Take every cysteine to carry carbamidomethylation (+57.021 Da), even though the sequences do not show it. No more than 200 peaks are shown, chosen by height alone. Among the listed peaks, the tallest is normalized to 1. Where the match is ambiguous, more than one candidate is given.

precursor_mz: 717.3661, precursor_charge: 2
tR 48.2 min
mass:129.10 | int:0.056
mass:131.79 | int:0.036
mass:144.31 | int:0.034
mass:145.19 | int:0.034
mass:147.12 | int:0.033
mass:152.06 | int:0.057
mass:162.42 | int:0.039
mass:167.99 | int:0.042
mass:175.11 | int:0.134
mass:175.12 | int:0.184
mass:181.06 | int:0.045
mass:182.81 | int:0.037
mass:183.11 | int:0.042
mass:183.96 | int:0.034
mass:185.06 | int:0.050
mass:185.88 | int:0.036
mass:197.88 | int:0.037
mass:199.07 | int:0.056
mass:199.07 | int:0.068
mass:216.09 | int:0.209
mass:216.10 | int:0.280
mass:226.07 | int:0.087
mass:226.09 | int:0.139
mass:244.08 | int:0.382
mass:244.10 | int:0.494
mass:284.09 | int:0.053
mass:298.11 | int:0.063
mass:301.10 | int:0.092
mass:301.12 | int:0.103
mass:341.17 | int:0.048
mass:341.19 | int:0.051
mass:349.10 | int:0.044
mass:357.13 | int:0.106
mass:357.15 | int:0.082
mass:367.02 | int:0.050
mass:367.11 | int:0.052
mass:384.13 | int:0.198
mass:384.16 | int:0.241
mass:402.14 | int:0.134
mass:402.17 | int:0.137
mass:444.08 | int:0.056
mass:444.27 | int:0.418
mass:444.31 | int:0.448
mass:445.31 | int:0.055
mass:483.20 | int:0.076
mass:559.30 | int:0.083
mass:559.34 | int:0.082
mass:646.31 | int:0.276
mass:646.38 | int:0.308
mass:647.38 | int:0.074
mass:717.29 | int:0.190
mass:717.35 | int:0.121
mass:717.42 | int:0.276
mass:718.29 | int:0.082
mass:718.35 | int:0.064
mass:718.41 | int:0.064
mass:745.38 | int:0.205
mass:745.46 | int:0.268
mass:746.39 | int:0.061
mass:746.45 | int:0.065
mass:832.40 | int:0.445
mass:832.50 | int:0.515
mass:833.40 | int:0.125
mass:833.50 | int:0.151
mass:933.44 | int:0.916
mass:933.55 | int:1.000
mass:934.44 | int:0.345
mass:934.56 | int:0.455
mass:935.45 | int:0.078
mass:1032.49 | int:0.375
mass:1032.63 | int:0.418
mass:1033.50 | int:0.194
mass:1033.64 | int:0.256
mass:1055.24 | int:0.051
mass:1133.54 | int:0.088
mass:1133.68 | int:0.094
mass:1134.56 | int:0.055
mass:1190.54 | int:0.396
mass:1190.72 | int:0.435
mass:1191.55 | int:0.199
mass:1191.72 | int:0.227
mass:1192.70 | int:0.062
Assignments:
* 175.12 = y1 +R
* 444.31 = y4 +GIV
* 559.30 = y5 +D
* 646.38 = y6 +S
* 745.46 = y7 +V
* 832.50 = y8 +S
* 933.55 = y9 +T
* 1032.63 = y10 +V
* 1133.68 = y11 +T
* 1190.72 = y12 +G
* 244.10 = b2 +NE
* 301.12 = b3 +G
* 402.17 = b4 +T
* 226.09 = b2-H2O
* 284.09 = b3-NH3
* 384.16 = b4-H2O
* 483.20 = b5-H2O
* 216.10 = a2
* 445.31 = y4 iso1
* 647.38 = y6 iso1
* 746.39 = y7 iso1
* 833.40 = y8 iso1
* 934.44 = y9 iso1
* 1033.50 = y10 iso1
* 1134.56 = y11 iso1
* 1191.55 = y12 iso1
Peptide matches:
  NEGTVTSVSDGIVR	0.99
Molecular formula: C58H100N18O24
Theoretical neutral mass: 1432.7158 Da
Precursor mass error: +1.3 ppm
Bond coverage: 10 of 13
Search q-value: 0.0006
Neutral mass: 1432.718 Da
Order taken from the database: N1-E2, G11-V13

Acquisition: Proteins were cut into peptides with trypsin. Instrument | Orbitrap Fusion Lumos. The fragment scans are low resolution (about ±0.5 m/z).